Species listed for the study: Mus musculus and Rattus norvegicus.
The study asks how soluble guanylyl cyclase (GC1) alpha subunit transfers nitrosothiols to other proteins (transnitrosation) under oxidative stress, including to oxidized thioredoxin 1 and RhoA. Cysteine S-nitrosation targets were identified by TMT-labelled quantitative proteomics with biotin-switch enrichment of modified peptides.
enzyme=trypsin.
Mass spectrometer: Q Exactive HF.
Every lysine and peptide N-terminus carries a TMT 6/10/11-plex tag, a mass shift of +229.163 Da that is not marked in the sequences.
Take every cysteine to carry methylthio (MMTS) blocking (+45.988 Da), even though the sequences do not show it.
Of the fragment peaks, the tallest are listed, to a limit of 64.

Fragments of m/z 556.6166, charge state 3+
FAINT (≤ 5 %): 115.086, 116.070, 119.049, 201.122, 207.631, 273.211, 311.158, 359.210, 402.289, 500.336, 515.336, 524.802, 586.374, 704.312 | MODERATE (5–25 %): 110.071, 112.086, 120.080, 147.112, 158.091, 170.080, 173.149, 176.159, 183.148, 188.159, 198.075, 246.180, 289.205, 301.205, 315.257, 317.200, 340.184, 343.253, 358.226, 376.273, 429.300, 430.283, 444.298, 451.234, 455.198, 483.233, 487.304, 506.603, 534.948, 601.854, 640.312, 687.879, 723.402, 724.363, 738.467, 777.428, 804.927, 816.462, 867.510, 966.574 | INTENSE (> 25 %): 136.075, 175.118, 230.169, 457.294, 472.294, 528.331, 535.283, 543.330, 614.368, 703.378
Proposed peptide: SLGTDLMNEM[Oxidation]RR (prob. 85%); or SLGTDLM[Oxidation]NEMRR (prob. 10%)
The peaks do not settle the modification site.
Modified residues: oxidation on M10 | Monoisotopic mass: 1666.8334 Da | Precursor error: -3.2 ppm | Bond coverage: 6 of 11 | Order not shown by the fragments: T4-D5, M7-R11
Peak assignments for the first candidate: y1 175.118, y7++ 483.233, b1 317.200, b2 430.283, b3 487.304, b5 703.378, b6 816.462, y1-NH3 158.091, y5-NH3 704.312, y7-CH4SO++ 451.234, a1 289.205, a2 402.289, precursor-CH4SO+++ 535.283, imm. R-NH3 112.086, cleaved tag 230.169